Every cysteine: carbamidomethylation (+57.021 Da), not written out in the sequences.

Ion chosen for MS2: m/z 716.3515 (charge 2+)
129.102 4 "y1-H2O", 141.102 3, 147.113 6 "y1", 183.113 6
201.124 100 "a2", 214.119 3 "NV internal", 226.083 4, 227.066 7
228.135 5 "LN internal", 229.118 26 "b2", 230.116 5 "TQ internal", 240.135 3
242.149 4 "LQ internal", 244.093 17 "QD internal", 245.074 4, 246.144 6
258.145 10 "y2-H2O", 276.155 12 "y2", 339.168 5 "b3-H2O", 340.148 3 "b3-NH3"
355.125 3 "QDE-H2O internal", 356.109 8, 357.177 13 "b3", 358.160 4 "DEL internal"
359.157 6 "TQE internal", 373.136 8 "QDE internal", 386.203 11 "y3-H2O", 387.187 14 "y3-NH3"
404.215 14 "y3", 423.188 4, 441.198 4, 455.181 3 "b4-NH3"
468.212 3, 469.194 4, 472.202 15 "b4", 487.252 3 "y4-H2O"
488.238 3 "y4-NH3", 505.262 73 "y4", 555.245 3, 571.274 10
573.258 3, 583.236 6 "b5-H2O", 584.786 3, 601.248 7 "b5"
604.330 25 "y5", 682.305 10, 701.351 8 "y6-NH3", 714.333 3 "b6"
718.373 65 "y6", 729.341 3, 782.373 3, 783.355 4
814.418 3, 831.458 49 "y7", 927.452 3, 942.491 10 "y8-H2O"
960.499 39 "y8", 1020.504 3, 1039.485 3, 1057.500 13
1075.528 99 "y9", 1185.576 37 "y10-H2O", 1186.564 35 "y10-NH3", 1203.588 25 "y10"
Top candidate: DLQDELNVTQEK
Posterior probability: 99%
Alternatives: n/a
Mods: none
Theoretical neutral mass: 1430.6889 Da
Precursor error: -0.3 ppm
Explained intensity: 87%
Bond coverage: 10 of 11
Protein match: Golgin subfamily A member 2 (LOC113501252, A0A7E5WBU3)
Location: 342-353

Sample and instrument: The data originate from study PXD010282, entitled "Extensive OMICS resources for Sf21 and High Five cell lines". Species listed for the study: Spodoptera frugiperda and Trichoplusia ni. Recorded for this sample: strain: High Five; material: cells; extract: tryptic peptides, high pH reversed-phase prefractionated; method: MaxQuant Andromeda peak list, HCD FTMS. Proteolysis: trypsin. The software merged each recognised isotope cluster into one peak at charge 1.